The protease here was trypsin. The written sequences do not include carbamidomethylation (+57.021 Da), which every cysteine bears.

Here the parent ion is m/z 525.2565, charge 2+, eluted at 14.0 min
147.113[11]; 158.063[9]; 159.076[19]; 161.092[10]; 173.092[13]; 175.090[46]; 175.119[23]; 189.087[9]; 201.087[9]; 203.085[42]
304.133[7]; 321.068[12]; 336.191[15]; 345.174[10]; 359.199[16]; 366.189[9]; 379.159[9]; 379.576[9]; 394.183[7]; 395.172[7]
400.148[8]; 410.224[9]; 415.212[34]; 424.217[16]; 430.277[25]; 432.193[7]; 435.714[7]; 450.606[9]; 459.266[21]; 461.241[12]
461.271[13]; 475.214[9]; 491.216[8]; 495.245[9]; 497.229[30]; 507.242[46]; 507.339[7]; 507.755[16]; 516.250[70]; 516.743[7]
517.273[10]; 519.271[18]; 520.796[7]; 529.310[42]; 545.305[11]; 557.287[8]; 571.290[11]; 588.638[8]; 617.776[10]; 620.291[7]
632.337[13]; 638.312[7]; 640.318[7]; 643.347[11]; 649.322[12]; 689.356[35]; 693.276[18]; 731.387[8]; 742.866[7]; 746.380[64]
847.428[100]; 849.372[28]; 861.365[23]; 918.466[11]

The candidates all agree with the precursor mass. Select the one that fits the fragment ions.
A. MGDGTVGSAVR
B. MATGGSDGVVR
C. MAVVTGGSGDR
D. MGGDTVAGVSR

Final answer: B, MATGGSDGVVR. For the b and y ions, the match counts are 2 for A, 11 for B, 6 for C and 2 for D.

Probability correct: 99%
Peaks accounted for: 159.076 = internal TG, 173.092 = internal AT, 175.090 = a2, 175.119 = y1, 203.085 = b2, 304.133 = b3, 415.212 = y9-H2O²⁺, 424.217 = y9²⁺, 430.277 = y4, 516.250 = prec-H2O²⁺, 516.743 = prec-NH3²⁺, 545.305 = y5, 632.337 = y6, 689.356 = y7, 746.380 = y8, 847.428 = y9, 918.466 = y10